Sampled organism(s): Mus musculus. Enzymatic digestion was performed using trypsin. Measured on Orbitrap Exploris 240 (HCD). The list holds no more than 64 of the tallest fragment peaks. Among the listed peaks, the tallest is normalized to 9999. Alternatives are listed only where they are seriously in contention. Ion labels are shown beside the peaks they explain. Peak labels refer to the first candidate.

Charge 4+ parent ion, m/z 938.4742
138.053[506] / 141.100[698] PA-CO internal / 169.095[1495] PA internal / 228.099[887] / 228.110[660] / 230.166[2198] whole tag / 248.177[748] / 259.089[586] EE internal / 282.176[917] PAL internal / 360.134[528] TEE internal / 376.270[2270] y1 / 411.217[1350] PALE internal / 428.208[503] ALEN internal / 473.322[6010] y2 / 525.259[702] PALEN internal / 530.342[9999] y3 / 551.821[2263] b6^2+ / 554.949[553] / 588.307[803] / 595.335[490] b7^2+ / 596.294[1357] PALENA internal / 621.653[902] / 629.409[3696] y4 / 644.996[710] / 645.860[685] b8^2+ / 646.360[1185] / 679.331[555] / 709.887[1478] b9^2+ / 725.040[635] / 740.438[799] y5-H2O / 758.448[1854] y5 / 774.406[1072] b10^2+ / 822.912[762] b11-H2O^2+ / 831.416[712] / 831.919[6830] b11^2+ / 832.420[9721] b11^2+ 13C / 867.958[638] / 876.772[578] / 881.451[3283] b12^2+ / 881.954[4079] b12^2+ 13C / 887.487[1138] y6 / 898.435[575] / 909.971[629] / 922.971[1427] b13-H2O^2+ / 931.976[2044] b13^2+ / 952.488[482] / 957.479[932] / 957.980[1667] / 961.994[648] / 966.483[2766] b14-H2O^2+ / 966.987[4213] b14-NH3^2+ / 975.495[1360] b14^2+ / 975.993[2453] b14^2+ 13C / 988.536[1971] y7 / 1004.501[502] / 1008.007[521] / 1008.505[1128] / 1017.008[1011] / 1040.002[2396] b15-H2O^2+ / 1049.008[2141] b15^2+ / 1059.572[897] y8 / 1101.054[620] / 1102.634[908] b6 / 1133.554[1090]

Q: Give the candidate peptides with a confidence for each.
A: [TMT6plex]-ASLK[TMT6plex]EDSTQEDVTSM[Oxidation]PALENAATEEVGPK[TMT6plex]
How sure: 99%

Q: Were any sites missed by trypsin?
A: n = 1; after K4.